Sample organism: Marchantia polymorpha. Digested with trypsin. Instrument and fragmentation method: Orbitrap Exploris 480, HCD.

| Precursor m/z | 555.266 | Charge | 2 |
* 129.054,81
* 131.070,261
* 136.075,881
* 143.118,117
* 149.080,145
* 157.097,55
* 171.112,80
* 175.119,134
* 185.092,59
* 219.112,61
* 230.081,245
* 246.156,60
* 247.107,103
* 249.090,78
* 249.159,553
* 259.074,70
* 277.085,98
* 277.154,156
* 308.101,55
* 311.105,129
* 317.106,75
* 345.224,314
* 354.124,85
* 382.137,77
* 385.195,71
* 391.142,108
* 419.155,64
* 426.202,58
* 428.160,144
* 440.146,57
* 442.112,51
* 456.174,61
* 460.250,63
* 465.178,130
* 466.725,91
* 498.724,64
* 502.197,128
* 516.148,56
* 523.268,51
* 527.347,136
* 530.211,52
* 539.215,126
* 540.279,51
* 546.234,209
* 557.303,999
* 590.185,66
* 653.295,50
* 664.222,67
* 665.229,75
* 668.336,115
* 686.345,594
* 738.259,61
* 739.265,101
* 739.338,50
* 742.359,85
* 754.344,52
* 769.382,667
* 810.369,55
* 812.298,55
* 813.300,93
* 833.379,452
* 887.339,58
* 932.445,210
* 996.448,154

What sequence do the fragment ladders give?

The precursor ion (m/z 555.266, charge 2+) has a neutral mass of 1108.517 Da.

y series, read from the C-terminus, starting from water plus a proton (19.018):
y1 175.119: +156.101 = R
y2 246.156: +71.037 = A
y3 345.224: +99.068 = V
y4 460.250: +115.026 = D
y5 557.303: +97.053 = P
y6 686.345: +129.042 = E
y7 833.379: +147.034 = M(+15.99)
y8 996.448: +163.069 = Y
MH+ - last y ion: 113.08 = L/I

Peptide match IYM(ox)EPDVAR; calc. mass 1108.522 Da. Telling L from I takes more than these masses.

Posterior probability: 0.99
Interpreted peaks: 175.119 y1; 246.156 y2; 345.224 y3; 460.250 y4; 557.303 y5; 686.345 y6; 833.379 y7; 996.448 y8; 498.724 y8(2+); 277.154 b2; 540.279 y5-NH3; 668.336 y6-H2O; 769.382 y7-CH4SO; 932.445 y8-CH4SO; 466.725 y8-CH4SO(2+); 249.159 a2; 523.268 p-CH4SO(2+); 143.118 int VA-CO; 171.112 int VA; 249.090 int M(ox)E-CO; 259.074 int M(ox)E-H2O; 277.085 int M(ox)E; 311.105 int YM(ox); 440.146 int YM(ox)E; 136.075 Imm-Y